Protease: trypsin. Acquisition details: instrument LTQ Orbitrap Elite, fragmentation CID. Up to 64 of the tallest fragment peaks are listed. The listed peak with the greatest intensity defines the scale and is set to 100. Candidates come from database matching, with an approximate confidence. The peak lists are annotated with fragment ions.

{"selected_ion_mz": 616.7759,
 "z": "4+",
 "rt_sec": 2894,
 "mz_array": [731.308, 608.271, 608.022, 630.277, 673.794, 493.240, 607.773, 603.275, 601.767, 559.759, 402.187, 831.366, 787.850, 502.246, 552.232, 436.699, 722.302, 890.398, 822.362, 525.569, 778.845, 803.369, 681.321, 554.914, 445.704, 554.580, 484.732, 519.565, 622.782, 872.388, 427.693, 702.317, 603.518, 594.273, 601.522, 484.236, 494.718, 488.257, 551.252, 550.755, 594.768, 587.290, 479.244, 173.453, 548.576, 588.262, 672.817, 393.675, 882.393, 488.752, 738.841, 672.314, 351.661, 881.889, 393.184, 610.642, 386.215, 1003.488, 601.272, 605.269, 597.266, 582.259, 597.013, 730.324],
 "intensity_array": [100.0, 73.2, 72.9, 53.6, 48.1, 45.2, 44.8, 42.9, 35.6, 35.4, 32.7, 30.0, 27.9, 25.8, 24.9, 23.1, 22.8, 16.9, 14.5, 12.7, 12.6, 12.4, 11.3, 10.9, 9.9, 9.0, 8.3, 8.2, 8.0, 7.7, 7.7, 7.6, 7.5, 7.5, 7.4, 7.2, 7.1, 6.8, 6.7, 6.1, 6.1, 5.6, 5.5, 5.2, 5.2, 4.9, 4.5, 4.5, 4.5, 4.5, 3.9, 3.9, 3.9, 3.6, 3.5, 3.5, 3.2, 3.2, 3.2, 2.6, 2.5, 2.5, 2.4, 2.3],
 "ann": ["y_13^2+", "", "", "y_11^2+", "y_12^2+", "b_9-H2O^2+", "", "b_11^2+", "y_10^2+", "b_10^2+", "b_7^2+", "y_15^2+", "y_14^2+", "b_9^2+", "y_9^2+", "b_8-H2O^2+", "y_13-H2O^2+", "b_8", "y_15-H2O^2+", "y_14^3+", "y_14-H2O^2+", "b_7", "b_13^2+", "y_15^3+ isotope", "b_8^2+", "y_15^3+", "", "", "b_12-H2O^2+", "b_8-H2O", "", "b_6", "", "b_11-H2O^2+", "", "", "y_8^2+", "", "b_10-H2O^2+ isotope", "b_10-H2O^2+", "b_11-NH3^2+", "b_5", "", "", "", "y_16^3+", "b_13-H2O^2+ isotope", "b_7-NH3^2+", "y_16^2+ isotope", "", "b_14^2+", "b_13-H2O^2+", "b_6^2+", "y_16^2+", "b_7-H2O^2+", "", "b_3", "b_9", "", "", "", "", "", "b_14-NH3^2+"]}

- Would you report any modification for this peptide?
  No, there is none to report.

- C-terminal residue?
  Arginine, i.e. R.

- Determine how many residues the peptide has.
  It contains 22 residues.

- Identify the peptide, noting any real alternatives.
  RTQSNDTSLDSGVDMNEHQSSR
Match confidence: almost certain, 98%
Also possible: none close

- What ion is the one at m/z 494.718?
  That's y_8^2+ at m/z 494.718, in other words the last 8 residues (MNEHQSSR), charge 2+.

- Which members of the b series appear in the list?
  b3, b5, b6, b7, b8, b9, b10, b11, b13 and b14.